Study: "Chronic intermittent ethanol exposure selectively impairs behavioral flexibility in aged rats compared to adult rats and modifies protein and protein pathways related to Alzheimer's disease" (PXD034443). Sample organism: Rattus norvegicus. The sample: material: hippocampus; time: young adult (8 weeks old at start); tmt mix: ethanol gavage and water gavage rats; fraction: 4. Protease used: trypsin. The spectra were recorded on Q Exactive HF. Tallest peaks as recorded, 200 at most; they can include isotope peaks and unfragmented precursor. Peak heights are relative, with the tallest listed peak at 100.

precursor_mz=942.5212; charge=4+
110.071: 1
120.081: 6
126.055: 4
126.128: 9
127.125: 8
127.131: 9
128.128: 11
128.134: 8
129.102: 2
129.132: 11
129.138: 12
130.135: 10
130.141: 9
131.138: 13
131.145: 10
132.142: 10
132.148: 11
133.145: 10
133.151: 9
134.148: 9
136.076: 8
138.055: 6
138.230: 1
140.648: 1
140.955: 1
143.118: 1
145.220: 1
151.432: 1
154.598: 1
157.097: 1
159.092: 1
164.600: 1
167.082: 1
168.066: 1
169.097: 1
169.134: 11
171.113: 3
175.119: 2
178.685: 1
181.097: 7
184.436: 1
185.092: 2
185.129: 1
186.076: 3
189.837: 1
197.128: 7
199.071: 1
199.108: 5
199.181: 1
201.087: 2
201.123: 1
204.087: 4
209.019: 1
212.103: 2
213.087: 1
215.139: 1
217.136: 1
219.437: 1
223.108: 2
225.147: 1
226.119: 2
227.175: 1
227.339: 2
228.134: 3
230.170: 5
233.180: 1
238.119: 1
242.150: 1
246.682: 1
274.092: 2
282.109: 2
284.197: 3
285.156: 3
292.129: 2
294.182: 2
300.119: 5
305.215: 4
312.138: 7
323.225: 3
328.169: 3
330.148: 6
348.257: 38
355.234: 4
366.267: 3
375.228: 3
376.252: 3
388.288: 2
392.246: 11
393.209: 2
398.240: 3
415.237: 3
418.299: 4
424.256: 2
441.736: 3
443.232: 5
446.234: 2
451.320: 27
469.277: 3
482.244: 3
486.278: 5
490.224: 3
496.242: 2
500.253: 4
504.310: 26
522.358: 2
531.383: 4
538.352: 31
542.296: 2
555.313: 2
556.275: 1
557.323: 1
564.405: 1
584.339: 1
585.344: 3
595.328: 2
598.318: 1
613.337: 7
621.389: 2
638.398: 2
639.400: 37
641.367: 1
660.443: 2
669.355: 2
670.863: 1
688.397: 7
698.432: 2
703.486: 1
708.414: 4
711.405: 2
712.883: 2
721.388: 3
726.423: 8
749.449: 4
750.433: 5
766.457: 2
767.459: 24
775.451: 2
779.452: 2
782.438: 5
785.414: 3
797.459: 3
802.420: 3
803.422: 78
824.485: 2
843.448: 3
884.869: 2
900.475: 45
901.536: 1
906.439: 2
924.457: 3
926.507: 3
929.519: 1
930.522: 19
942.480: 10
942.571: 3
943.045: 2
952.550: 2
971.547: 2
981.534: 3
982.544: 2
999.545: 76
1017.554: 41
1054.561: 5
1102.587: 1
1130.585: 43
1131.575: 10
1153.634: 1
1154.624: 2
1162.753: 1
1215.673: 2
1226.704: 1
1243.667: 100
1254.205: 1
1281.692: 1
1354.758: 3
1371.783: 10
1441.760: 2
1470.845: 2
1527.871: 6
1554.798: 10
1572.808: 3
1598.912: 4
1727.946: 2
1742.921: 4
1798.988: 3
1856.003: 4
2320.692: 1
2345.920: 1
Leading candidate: [TMTpro]-AQPSDPVMLPTMIGLLAEAGVQLLSYQTSK[TMTpro] (99%)
Calculated monoisotopic mass: 3766.0546 Da | Error: +0.3 ppm | Order not fixed by the main ion series: P3-S4, P10-T11, I13-G14, Q22-L24
Peaks accounted for:
y1 451.320
y2 538.352
y3 639.400
y4 767.459
y5 930.522
y6 1017.554
y9 1371.783
y10 1470.845
y11 1527.871
y12 1598.912
y13 1727.946
y14 1798.988
b1 376.252
b2 504.310
b4 688.397
b5 803.422
b6 900.475
b7 999.545
b8 1130.585
b9 1243.667
b11 1441.760
b12 1572.808
b14 1742.921
b15 1856.003
y3-H2O 621.389
y4-H2O 749.449
y4-NH3 750.433
y4-H2O^2 375.228
y8-NH3 1226.704
y9-NH3 1354.758
b3-NH3 584.339
b5-H2O 785.414
b7-H2O 981.534
b12-H2O 1554.798
a1 348.257
a7 971.547
a8 1102.587
a9 1215.673
internal GV-CO 129.102
internal IG-CO 143.118
internal GV 157.097
internal PS-H2O 167.082
internal PV-CO 169.134
internal IG 171.113
internal PT-H2O 181.097
internal PS 185.092
internal LA 185.129
internal PV 197.128
internal PT 199.108
internal LL-CO 199.181
internal AE 201.087
internal LS 201.123
internal DP 213.087
internal QP 226.119
internal LL 227.175
internal VQ 228.134
internal QL 242.150
internal PSD-H2O 282.109
internal IGL 284.197
internal GVQ 285.156
internal YQ 292.129
internal PSD 300.119
internal PTM-H2O 312.138
internal PVM 328.169
internal PTM 330.148
internal QLL 355.234
internal GVQL 398.240
internal MIGL 415.237
internal MLPT 443.232
internal PSDPV 496.242
internal PTMIG 500.253
internal PTMIGL 613.337
immonium Y 136.076
intact tag 305.215
reporter ion 126.128
reporter ion 127.125
reporter ion 127.131
reporter ion 128.128
reporter ion 128.134
reporter ion 129.132
reporter ion 129.138
reporter ion 130.135
reporter ion 130.141
reporter ion 131.138
reporter ion 131.145
reporter ion 132.142
reporter ion 132.148
reporter ion 133.145
reporter ion 133.151
reporter ion 134.148
b7-H2O isotope 982.544